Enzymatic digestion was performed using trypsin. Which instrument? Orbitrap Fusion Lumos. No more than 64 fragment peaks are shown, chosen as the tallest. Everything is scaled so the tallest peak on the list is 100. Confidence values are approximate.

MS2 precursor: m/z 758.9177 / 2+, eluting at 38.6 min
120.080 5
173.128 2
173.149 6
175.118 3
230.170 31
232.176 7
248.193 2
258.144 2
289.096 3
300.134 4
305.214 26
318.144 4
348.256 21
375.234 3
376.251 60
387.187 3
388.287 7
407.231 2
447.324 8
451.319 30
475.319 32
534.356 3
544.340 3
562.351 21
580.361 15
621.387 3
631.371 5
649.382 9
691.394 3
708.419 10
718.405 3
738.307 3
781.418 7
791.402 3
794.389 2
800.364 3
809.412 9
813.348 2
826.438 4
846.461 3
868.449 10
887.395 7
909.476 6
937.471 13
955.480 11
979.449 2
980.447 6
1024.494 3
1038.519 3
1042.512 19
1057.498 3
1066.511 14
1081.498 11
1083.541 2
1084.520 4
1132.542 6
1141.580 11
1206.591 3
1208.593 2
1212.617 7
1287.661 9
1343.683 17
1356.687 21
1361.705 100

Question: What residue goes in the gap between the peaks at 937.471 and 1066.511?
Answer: They sit 129.040 apart, and that matches glutamate (E) (residue mass 129.043).

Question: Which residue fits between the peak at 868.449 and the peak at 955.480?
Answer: The separation is 87.031, consistent with serine (S) at residue mass 87.032.

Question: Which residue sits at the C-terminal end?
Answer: It is lysine (K).

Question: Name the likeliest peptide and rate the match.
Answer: (+304.21)-AVSSC(+57.02)QEK(+304.21)
Estimated probability: 99%
Alternatives: n/a

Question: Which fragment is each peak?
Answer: b1 376.25 | b2 475.32 | y1 451.32 | intact tag 305.21 | b3 562.35 | a1 348.26 | y6 1042.51 | y2 580.36 | b7 1066.51 | b6 937.47 | y5 955.48 | y7 1141.58 | y4 868.45 | y3 708.42 | b4 649.38 | b5 809.41 | a2 447.32 | a5 781.42 | a6 909.48 | b4-H2O 631.37 | a3 534.36 | a7 1038.52 | a4 621.39 | y3-NH3 691.39 | y6-H2O 1024.49 | int C(+57.02)Q 289.10 | b5-H2O 791.40 | b3-H2O 544.34

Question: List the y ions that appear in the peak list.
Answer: y1, y2, y3, y4, y5, y6 and y7.

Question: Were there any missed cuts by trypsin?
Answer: Missed cleavages: none.